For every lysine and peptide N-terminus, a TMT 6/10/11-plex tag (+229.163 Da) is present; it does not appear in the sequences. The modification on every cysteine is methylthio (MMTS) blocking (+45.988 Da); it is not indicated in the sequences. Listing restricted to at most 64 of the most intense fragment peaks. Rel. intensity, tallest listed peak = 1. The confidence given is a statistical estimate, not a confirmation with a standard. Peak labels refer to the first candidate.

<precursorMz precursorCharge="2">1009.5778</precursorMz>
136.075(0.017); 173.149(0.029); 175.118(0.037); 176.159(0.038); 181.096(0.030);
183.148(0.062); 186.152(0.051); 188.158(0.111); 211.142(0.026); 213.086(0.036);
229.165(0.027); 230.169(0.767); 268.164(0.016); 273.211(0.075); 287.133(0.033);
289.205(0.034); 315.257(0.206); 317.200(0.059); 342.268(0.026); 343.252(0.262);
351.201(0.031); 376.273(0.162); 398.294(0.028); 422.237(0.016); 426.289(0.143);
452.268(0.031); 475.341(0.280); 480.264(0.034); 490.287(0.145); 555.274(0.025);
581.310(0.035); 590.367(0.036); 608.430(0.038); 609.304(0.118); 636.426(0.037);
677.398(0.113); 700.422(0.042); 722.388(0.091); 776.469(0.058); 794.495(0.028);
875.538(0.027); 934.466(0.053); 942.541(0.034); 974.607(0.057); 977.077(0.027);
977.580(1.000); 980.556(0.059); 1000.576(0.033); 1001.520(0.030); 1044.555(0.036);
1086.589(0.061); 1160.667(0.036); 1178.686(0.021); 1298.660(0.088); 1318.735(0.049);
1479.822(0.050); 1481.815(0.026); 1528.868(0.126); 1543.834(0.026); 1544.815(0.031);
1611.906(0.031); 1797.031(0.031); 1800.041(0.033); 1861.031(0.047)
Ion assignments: y1 at 376.27, y2 at 475.34, y3 at 590.37, y4 at 677.40, y5 at 776.47, y6 at 875.54, y7 at 974.61, y9 at 1160.67, y11 at 1318.74, y13 at 1528.87, b1 at 343.25, b2 at 490.29, b4 at 700.42, b8 at 1044.56, y14-CH4SO at 1611.91, b2-CH4SO at 426.29, b4-CH4SO at 636.43, b6-CH4SO at 794.50, b8-CH4SO at 980.56, b10-CH4SO at 1178.69, b13-CH4SO at 1479.82, a1 at 315.26, p-CH4SO++ at 977.58, p-H2O++ at 1000.58, internal PLG at 268.16, internal PLGTAD at 555.27, whole tag at 230.17
Best candidate: LM(ox)PLGTADVVVSDVK 99%
Modifications: oxidation on M2; Theoretical neutral mass: 2017.1535 Da; Precursor error: -6.2 ppm; Share of listed intensity explained: 71%; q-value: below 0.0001; Neutral mass: 2017.141 Da; Order taken from the database: P3-L4, G5-T6, A7-D8

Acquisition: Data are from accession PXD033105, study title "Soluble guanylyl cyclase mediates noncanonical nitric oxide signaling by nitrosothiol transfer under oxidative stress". Species listed for the study: Mus musculus and Rattus norvegicus. Proteolytic enzyme: trypsin. MS used: Q Exactive HF.